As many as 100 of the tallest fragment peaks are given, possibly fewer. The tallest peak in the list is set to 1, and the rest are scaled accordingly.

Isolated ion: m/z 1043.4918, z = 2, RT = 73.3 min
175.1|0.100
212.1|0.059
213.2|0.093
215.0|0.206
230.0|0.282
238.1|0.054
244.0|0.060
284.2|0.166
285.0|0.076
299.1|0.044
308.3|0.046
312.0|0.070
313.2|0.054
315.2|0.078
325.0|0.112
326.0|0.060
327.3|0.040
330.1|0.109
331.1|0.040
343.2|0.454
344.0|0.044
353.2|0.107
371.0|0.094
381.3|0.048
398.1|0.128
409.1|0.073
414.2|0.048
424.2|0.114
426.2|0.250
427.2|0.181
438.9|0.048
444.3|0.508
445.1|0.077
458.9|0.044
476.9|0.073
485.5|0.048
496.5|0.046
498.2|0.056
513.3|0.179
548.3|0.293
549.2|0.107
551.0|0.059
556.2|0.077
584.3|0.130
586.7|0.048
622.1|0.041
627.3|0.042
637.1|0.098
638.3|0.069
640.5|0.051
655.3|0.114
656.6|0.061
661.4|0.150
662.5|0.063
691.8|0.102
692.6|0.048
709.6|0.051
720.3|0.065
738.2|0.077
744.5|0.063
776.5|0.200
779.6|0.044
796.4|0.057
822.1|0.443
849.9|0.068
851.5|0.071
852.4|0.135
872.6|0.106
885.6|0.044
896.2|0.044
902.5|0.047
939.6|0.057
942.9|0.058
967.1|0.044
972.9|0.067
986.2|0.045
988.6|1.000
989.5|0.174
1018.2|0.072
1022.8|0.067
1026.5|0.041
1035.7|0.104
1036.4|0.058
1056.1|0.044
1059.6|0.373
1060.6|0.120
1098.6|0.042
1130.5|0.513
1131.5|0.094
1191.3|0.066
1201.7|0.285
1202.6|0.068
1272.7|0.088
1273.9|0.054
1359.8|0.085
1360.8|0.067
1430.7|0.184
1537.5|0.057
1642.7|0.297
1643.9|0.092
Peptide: NDLTPDASAAAAPDDLPFER (99%)
Formula: C89H136N24O34; Error: +1.9 ppm; Share of listed intensity explained: 61%; Bonds covered: 14 of 19; Observed mass: 2084.969 Da; Stretches of unproven order: N1-D2, P5-D6, P13-D14, P17-E19
Peaks accounted for: 175.1 is y1, 548.3 is y4, 661.4 is y5, 776.5 is y6, 988.6 is y8, 1059.6 is y9, 1130.5 is y10, 1201.7 is y11, 1272.7 is y12, 637.1 is y12++, 1359.8 is y13, 1430.7 is y14, 1642.7 is y16, 822.1 is y16++, 872.6 is y17++, 230.0 is b2, 343.2 is b3, 444.3 is b4, 1098.6 is b12, 212.1 is b2-H2O, 213.2 is b2-NH3, 325.0 is b3-H2O, 426.2 is b4-H2O, 796.4 is b8-H2O, 315.2 is a3, 513.3 is a5, 549.2 is y4 isotope, 662.5 is y5 isotope, 989.5 is y8 isotope, 1060.6 is y9 isotope, 1131.5 is y10 isotope, 1202.6 is y11 isotope, 1273.9 is y12 isotope, 1360.8 is y13 isotope, 1643.9 is y16 isotope

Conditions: Sample from Methylorubrum extorquens PA1. Experimental condition: strain: PA1; material: bacterial cells. Cleavage enzyme: trypsin. Recorded with HCD fragmentation (instrument: Orbitrap Fusion). Expect fragment mass errors of up to 0.5 m/z.